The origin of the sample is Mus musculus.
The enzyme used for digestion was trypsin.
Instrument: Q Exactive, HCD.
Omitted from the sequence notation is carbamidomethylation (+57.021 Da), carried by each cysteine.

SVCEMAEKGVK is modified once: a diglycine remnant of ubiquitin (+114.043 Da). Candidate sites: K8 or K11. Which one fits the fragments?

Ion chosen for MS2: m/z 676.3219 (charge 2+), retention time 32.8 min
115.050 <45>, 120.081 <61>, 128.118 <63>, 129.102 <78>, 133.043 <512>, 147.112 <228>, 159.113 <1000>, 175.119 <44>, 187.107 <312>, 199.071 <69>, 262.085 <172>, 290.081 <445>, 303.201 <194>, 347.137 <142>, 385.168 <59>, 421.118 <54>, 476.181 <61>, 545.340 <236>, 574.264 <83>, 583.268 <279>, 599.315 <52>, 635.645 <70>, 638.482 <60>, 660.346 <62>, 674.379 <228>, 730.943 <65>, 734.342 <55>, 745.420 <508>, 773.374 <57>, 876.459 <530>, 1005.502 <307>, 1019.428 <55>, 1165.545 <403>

y1 at 147.112 and y3 at 303.201: consistent with K8, not with K11. Modification site K8, peptide SVCEMAEK(+114.04)GVK.

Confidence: 0.99
Ions assigned:
159.113  a2
876.459  y7
133.043  immonium C(cam)
745.420  y6
290.081  internal CE
187.107  b2
1005.502  y8
583.268  y9²⁺
545.340  y4
674.379  y5
147.112  y1
303.201  y3
262.085  internal CE-CO
347.137  b3
574.264  y9-H2O²⁺
129.102  y1-H2O
476.181  b4
421.118  internal CEM